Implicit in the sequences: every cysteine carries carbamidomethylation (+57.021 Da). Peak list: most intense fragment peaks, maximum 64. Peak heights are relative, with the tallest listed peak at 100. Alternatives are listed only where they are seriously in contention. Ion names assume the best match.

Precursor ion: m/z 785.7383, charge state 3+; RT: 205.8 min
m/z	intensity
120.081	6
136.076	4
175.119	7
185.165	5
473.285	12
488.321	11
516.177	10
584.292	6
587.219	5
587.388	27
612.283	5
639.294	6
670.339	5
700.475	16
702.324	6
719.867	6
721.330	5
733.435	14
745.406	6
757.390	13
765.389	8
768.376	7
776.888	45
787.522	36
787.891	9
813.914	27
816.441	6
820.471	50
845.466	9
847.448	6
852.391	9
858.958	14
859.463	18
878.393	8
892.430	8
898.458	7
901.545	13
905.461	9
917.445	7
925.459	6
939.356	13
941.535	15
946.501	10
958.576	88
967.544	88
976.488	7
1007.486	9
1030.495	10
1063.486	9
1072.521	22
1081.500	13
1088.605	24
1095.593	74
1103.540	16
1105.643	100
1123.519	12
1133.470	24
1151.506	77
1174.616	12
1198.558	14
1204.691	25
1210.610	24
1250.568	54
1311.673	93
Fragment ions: 120.081 immonium F; 175.119 y1; 185.165 a2; 488.321 y4; 587.388 y5; 612.283 int PPCSAV; 639.294 b5; 700.475 y6; 858.958 y16^2; 859.463 y16^2 iso1; 901.545 y8; 941.535 y9-17; 958.576 y9; 1088.605 y10-17; 1105.643 y10; 1151.506 b10; 1204.691 y11; 1250.568 b11
Candidate: VICEHPPCSAVFGNSLVLLSR, 90%
Mods: only the fixed ones | Molecular formula: C103H167N29O30S2 | Calculated monoisotopic mass: 2354.1875 Da | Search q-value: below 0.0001 | Species: Toxoplasma gondii | Precursor neutral mass: 2354.193 Da

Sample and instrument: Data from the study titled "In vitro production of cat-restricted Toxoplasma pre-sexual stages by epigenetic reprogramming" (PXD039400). The study covers Homo sapiens and Toxoplasma gondii RH. The proteins were cleaved with trypsin. Data acquired on Q Exactive HF.